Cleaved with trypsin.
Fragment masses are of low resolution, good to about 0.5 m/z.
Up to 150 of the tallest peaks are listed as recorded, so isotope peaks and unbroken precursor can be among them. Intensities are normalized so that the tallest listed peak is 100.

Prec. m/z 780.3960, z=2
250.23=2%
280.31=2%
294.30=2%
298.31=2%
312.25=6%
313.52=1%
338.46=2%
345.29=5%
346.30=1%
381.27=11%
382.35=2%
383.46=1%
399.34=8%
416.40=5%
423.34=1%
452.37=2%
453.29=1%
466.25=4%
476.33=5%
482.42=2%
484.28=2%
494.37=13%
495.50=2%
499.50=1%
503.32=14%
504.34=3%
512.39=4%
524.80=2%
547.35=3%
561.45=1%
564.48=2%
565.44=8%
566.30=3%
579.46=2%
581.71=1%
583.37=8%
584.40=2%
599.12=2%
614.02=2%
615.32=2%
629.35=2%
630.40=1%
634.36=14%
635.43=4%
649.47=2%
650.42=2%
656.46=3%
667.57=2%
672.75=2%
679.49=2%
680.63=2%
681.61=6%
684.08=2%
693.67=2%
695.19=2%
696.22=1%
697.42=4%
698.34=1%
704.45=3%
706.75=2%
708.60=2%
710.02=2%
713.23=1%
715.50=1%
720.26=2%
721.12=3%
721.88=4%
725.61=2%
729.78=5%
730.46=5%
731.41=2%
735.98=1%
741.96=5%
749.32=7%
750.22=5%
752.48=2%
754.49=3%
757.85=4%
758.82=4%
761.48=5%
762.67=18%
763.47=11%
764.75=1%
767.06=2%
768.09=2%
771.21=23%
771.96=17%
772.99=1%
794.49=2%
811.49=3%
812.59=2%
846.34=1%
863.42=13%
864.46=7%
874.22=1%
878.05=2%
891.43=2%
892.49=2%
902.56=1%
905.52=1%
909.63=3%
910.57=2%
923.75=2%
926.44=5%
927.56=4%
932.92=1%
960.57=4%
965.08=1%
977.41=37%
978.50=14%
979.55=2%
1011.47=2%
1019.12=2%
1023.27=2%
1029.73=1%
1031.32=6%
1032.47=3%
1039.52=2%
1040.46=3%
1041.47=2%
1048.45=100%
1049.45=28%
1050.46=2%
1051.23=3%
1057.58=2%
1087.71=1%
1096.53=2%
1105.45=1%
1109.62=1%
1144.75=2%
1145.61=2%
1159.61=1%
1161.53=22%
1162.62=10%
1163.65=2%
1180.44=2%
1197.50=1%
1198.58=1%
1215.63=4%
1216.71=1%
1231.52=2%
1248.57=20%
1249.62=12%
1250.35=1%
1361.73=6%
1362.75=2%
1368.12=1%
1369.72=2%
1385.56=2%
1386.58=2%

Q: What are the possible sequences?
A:
  TPLSIANNDMSAGIR: very strong, 99%

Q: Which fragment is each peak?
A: 294.30 (b3-H2O) | 312.25 (b3) | 345.29 (y3) | 381.27 (b4-H2O) | 382.35 (b4-H2O iso1) | 399.34 (b4) | 416.40 (y4) | 494.37 (b5-H2O) | 495.50 (b5-H2O iso1) | 503.32 (y5) | 504.34 (y5 iso1) | 512.39 (b5) | 565.44 (b6-H2O) | 566.30 (b6-H2O iso1) | 583.37 (b6) | 584.40 (b6 iso1) | 634.36 (y6) | 635.43 (y6 iso1) | 697.42 (b7) | 698.34 (b7 iso1) | 749.32 (y7) | 771.21 (precursor-H2O^2+) | 811.49 (b8) | 812.59 (b8 iso1) | 863.42 (y8) | 864.46 (y8 iso1) | 926.44 (b9) | 927.56 (b9 iso1) | 977.41 (y9) | 978.50 (y9 iso1) | 1039.52 (b10-H2O) | 1040.46 (b10-NH3) | 1041.47 (b10-NH3 iso1) | 1048.45 (y10) | 1049.45 (y10 iso1) | 1057.58 (b10) | 1161.53 (y11) | 1162.62 (y11 iso1) | 1215.63 (b12) | 1216.71 (b12 iso1) | 1248.57 (y12) | 1249.62 (y12 iso1) | 1361.73 (y13) | 1362.75 (y13 iso1)

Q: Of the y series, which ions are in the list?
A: y3, y4, y5, y6, y7, y8, y9, y10, y11, y12 and y13.